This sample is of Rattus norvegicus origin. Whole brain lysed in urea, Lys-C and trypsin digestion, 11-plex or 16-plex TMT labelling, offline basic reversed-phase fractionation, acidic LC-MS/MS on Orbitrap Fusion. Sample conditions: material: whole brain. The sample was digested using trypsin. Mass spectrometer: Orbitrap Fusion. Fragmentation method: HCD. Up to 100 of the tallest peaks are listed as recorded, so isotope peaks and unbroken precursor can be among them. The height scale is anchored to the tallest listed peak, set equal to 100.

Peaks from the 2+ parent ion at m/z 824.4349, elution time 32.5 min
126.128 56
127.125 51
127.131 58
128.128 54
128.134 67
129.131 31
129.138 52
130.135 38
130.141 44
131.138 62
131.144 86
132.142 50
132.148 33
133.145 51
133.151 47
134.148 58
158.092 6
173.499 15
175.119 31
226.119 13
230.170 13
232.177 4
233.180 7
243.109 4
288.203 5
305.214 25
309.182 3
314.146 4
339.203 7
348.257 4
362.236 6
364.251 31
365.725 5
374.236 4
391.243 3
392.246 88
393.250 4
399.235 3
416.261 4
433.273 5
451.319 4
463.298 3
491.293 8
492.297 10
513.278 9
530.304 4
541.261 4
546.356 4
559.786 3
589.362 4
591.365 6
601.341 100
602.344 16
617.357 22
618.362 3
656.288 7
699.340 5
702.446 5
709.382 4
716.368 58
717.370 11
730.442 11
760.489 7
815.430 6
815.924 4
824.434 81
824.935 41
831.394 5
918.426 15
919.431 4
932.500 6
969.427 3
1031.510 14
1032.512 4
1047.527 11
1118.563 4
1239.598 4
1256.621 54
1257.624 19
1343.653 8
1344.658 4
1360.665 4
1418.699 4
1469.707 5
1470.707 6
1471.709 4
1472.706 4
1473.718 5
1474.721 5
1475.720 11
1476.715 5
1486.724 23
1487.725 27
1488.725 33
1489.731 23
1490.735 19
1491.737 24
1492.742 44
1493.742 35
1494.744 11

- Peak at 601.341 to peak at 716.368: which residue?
  gap=115.027; residue=aspartate (D); residue mass=115.027

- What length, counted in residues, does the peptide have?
  It has 12 residues.

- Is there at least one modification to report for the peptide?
  Yes, modified as follows: a TMTpro tag on the N-terminus.

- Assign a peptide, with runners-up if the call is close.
  [TMTpro]-SPQLSDDANQLR, probability 99%

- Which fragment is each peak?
  126.128: reporter, 127.125: reporter, 127.131: reporter, 128.128: reporter, 128.134: reporter, 129.131: reporter, 129.138: reporter, 130.135: reporter, 130.141: reporter, 131.138: reporter, 131.144: reporter, 132.142: reporter, 132.148: reporter, 133.145: reporter, 133.151: reporter, 134.148: reporter, 158.092: y1-NH3, 175.119: y1, 226.119: internal PQ, 243.109: internal NQ, 288.203: y2, 305.214: tag ion, 314.146: internal ANQ, 339.203: internal PQL, 364.251: a1, 392.246: b1, 393.250: b1 iso1, 399.235: y3-NH3, 416.261: y3, 513.278: y4-NH3, 530.304: y4, 541.261: internal PQLSD, 589.362: a3, 601.341: y5, 602.344: y5 iso1, 617.357: b3, 618.362: b3 iso1, 656.288: internal PQLSDD, 699.340: y6-NH3, 702.446: a4, 716.368: y6, 717.370: y6 iso1, 730.442: b4, 815.430: precursor-H2O++, 815.924: precursor-H2O++ iso1, 824.434: precursor++, 824.935: precursor++ iso1, 831.394: y7, 918.426: y8, 919.431: y8 iso1, 932.500: b6, 1031.510: y9, 1032.512: y9 iso1, 1047.527: b7, 1118.563: b8, 1239.598: y11-NH3, 1256.621: y11, 1257.624: y11 iso1, 1360.665: b10